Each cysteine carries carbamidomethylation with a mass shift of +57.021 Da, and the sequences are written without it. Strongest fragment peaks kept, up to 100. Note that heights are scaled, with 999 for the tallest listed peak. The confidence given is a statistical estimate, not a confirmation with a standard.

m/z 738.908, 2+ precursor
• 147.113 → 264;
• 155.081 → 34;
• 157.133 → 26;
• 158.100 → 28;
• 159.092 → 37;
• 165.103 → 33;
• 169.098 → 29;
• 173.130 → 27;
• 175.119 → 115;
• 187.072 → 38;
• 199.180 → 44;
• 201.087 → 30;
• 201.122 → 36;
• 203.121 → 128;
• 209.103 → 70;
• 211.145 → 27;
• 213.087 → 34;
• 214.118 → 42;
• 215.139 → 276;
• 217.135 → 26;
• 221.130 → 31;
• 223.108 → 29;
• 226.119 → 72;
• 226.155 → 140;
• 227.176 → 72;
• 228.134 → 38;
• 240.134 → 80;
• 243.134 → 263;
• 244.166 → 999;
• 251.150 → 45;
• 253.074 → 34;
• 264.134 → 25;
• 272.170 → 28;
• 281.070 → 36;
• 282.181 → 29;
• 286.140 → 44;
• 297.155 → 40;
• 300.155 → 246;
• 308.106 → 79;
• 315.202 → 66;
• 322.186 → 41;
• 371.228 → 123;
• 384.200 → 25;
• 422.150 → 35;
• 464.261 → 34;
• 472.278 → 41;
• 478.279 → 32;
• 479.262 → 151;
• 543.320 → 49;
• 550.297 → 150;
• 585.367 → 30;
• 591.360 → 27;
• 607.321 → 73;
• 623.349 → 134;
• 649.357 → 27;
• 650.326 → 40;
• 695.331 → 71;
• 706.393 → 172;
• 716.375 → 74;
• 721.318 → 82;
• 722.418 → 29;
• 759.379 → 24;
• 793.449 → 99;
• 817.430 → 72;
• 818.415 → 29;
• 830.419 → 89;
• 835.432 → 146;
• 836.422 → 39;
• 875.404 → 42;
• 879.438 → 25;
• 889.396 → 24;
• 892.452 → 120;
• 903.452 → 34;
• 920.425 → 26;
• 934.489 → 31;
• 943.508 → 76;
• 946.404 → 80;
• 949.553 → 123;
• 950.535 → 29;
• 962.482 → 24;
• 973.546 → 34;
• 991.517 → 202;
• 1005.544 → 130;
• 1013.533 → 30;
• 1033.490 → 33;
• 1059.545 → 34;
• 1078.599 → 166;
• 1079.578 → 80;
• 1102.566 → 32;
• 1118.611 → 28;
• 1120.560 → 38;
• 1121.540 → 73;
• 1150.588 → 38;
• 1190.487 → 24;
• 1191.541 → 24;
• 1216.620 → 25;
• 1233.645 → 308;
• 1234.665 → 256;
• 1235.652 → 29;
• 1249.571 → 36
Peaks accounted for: [(147.113, "y1"), (187.072, "EG internal"), (199.180, "II-CO internal"), (209.103, "AH internal"), (213.087, "DP internal"), (215.139, "a2"), (226.155, "y2-H2O"), (227.176, "II internal"), (228.134, "GVA internal"), (243.134, "b2"), (244.166, "y2"), (251.150, "HI internal"), (286.140, "EGV internal"), (300.155, "b3"), (322.186, "AHI internal"), (472.278, "y4"), (479.262, "HIID internal"), (585.367, "y5"), (722.418, "y6"), (793.449, "y7"), (892.452, "b9"), (949.553, "y9"), (1005.544, "b10"), (1078.599, "y10"), (1118.611, "b11"), (1233.645, "b12"), (1234.665, "y12")]
Candidate: LEGVEGVAHIIDPK - 99%
Mods: none | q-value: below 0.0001 | Protein match: Cytoplasmic dynein 1 heavy chain 1 (DYNC1H1, Q14204) | Protein's organism: Homo sapiens

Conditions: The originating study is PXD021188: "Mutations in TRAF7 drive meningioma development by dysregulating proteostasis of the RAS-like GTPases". Organism: Homo sapiens. Sample details: material: primary meningeal cells; extract: tryptic digest, total proteome. The enzyme used for digestion was trypsin. Spectra from Q Exactive HF.